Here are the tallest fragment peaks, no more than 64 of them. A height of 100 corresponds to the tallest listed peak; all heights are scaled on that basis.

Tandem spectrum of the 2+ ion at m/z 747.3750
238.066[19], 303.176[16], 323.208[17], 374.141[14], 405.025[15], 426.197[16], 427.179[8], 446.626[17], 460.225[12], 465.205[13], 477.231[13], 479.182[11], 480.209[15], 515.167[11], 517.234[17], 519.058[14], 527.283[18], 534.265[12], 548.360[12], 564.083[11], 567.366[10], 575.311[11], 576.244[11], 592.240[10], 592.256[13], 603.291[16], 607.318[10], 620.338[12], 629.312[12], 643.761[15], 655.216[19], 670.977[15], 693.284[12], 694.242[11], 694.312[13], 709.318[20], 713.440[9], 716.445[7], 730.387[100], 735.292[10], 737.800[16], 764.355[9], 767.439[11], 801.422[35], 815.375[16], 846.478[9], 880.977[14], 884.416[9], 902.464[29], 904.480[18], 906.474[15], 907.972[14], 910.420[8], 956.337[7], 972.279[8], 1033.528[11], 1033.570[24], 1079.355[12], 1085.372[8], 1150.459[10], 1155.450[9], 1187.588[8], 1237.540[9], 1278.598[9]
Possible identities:
* SFEDLTAPVPN[Deamidated]FR 55%
Marked peaks:
479.18  b4
517.23  y4-NH3
534.27  y4
592.26  b5
730.39  y6
764.36  b7
801.42  y7
902.46  y8

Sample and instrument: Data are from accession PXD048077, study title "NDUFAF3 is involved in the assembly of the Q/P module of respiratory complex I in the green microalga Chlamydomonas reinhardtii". Species: Chlamydomonas reinhardtii. Sample conditions: material: purified mitochondria; extract: immunoprecipitation eluate. The digesting enzyme was trypsin. Spectra were acquired on Q Exactive.